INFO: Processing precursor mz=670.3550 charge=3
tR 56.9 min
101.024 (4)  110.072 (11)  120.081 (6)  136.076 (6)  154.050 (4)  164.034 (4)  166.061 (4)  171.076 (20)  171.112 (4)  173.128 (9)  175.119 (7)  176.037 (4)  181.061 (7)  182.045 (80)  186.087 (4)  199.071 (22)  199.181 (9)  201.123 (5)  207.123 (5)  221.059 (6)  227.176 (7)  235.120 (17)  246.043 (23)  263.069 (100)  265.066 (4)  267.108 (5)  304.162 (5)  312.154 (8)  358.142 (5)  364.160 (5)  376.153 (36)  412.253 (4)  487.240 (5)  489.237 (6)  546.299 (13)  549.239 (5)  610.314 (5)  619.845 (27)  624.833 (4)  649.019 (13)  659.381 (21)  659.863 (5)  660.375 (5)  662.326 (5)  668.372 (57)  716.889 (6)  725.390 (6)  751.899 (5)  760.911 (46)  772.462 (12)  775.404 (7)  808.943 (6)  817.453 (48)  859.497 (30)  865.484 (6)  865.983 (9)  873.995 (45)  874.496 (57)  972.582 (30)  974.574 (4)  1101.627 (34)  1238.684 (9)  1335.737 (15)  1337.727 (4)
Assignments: 546.30 is y4, 659.38 is y5 +L, 772.46 is y6 +L, 859.50 is y7 +S, 972.58 is y8 +L, 1101.63 is y9 +E, 1238.68 is y10 +H, 619.85 is y10++, 1335.74 is y11 +P, 668.37 is y11++, 725.39 is y12++ +N, 760.91 is y13++ +A, 817.45 is y14++ +L, 874.00 is y15++ +L, 263.07 is b2 +DM[Oxidation], 376.15 is b3 +L, 489.24 is b4 +L, 659.86 is y11-NH3++, 751.90 is y13-H2O++, 808.94 is y14-NH3++, 865.48 is y15-NH3++, 199.07 is b2-CH4SO, 312.15 is b3-CH4SO, 358.14 is b3-H2O, 649.02 is precursor-CH4SO+++, 173.13 is internal-LS-CO, 186.09 is internal-AN, 199.18 is internal-LL-CO, 201.12 is internal-LS, 207.12 is internal-PH-CO, 227.18 is internal-LL, 235.12 is internal-PH, 267.11 is internal-HE, 364.16 is internal-PHE, 412.25 is internal-LLAN, 110.07 is Imm-H, 865.98 is y15-NH3++ 13C, 874.50 is y15++ 13C
Possible sequences:
#1 DM[Oxidation]LLANPHELSLLKERN (99%)
PTMs: oxidation on M2; Chemical formula: C86H145N25O28S; Calculated monoisotopic mass: 2008.0412 Da; Mass error: +1.0 ppm; Backbone bonds with an ion: 12 of 16; Source protein: Protein DDI1 homolog 2 (DDI2, Q5TDH0); Residues: 140-156; Order not fixed by the main ion series: D1-M2, K14-N17

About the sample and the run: The material is from Homo sapiens. Sample details: extract: diGly (K-epsilon-GG) ubiquitin remnant enrichment; method: triplex SILAC (light/medium/heavy), basic reversed-phase fractionation, Q Exactive; silac mix: light lenalidomide 1 uM, medium lenalidomide 0.1 uM, heavy DMSO; fraction: 2. Acquired with HCD fragmentation.